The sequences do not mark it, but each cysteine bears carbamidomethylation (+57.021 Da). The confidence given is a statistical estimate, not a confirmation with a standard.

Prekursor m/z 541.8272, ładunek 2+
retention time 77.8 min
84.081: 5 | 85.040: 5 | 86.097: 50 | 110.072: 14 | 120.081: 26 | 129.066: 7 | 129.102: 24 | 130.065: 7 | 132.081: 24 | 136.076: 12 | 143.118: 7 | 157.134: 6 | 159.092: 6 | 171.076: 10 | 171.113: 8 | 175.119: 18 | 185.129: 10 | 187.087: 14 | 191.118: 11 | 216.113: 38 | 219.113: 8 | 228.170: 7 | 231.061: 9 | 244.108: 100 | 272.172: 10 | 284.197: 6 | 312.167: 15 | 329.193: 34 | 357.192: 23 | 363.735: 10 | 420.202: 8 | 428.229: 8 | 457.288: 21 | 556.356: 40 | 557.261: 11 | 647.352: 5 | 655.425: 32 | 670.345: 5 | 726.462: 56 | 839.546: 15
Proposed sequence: GWIAVVKPGR [99%]
Modified residues: none
Formula: C51H83N15O11
Protein match: Large ribosomal subunit protein uL16 (rplP, Q99S28)
Termini: one end was not made by the enzyme
Assignments: 175.119 = y1 +R; 329.193 = y3 +PG; 457.288 = y4 +K; 556.356 = y5 +V; 655.425 = y6 +V; 726.462 = y7 +A; 363.735 = y7 2+; 839.546 = y8 +I; 244.108 = b2 +GW; 357.192 = b3 +I; 428.229 = b4 +A; 312.167 = y3-NH3; 216.113 = a2; 143.118 = internal AV-CO; 157.134 = internal IA-CO; 171.113 = internal AV; 185.129 = internal IA; 228.170 = internal VK; 284.197 = internal IAV; 84.081 = immonium K-NH3; 86.097 = immonium L/I; 159.092 = immonium W

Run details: The biological source of the sample is Staphylococcus aureus. Conditions of this sample: strain: SA191REV (sequence type 239); material: cells; medium: LB. Protease used: trypsin. Acquisition was done on Q Exactive HF.